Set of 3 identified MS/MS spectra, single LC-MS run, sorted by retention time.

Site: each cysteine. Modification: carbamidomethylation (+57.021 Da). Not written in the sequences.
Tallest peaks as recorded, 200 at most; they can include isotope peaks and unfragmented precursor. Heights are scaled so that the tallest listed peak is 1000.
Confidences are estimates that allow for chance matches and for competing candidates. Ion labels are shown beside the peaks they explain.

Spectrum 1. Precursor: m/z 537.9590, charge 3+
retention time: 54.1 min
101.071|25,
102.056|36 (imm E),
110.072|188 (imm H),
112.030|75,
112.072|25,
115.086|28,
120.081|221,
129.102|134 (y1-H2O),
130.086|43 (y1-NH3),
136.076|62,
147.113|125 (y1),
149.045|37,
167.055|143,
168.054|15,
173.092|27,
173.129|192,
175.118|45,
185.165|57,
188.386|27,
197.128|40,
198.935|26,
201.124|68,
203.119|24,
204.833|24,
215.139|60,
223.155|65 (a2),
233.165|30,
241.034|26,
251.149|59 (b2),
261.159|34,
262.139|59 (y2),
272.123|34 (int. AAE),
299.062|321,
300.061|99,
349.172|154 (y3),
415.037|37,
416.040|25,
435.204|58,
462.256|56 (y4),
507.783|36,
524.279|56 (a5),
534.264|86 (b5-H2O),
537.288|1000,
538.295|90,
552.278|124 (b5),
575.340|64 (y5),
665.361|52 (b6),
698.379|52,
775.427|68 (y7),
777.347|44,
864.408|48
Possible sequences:
  HIDSVLTAAEILSDK: high
Chemical formula: C70H118N18O25
Monoisotopic mass: 1610.8516 Da
Intensity explained: 31%
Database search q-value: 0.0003

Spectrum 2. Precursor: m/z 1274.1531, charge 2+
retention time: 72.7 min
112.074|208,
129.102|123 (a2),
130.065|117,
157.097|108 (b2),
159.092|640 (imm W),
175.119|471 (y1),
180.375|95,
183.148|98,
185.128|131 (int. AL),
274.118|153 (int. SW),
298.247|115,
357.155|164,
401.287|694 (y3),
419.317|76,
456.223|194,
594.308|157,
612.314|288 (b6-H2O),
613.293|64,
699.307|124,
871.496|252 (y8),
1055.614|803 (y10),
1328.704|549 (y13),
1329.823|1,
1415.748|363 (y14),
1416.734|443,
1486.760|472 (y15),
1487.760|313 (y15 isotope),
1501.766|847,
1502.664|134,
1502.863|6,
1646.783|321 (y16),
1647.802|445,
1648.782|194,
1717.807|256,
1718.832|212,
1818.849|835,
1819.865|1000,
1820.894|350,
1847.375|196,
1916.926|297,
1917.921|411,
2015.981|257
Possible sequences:
  GVSWTVVTACASGTDALGNALDIIR: fairly high
Chemical formula: C109H179N31O37S
Monoisotopic mass: 2546.2799 Da
Intensity explained: 44%
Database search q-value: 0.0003

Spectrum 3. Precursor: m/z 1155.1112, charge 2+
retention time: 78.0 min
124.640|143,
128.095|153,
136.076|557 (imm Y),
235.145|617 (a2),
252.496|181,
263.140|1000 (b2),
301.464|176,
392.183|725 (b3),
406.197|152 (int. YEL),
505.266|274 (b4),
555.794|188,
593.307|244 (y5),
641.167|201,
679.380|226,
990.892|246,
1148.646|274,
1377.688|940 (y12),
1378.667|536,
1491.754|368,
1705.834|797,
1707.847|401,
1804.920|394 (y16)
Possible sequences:
  VYELVNTLTEQEALILSSMR: fairly high
Chemical formula: C101H169N25O34S
Monoisotopic mass: 2308.1984 Da
Intensity explained: 56%
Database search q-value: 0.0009

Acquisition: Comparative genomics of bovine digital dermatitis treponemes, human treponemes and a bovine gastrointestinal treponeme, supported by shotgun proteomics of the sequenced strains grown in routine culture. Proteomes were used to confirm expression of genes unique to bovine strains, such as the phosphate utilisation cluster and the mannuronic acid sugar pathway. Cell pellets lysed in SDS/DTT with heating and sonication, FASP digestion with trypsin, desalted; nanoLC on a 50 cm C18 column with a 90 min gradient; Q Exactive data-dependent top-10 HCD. Experimental condition: organism: Treponema pedis; material: cell pellet. enzyme=trypsin. Tandem mass spectra were obtained on Q Exactive.